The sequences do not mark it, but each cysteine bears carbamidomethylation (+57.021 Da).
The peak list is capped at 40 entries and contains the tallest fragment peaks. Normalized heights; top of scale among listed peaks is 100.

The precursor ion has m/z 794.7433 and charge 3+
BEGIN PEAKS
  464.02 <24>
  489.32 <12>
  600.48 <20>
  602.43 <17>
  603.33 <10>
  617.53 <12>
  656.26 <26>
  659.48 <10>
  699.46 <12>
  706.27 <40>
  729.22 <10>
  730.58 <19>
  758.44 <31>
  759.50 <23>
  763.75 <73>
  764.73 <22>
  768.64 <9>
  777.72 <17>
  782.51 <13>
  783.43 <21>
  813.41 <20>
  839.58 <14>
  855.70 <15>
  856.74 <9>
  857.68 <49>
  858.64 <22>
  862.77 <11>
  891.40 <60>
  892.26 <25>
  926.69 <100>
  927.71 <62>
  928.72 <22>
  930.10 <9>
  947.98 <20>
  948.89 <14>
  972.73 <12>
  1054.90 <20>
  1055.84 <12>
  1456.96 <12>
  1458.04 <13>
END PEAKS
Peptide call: DASSGAIGVVDPSTAQPVIEALER, probable, 90%
Modified residues: none | Formula: C101H168N28O38 | Theoretical neutral mass: 2381.2074 Da | Bond coverage: 10 of 23 | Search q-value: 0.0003
Ions assigned:
y8(2+)	464.02
b6	489.32
y5-NH3	600.48
b7	602.43
y5	617.53
b8	659.48
y13(2+)	706.27
b16(2+)	729.22
y6	730.58
b9	758.44
y14(2+)	763.75
b17-H2O(2+)	768.64
b17(2+)	777.72
y15(2+)	813.41
b10-H2O	839.58
b10	857.68
b10 M+1	858.64
y16(2+)	862.77
y17(2+)	891.40
y8	926.69
y8 M+1	927.71
y18(2+) or b20(2+)	947.98
b11	972.73
b16	1456.96
b16 M+1	1458.04

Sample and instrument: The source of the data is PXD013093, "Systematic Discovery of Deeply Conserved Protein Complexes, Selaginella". The sample was prepared from Selaginella moellendorffii. Sample conditions: run type: fraction series; material: green tissue; extract: native protein extract, size exclusion chromatography; fraction: SEC fraction 30. Proteolysis was carried out with trypsin. These spectra were measured on Orbitrap Fusion Lumos. Fragments were measured at unit resolution, so match them within 0.5 m/z.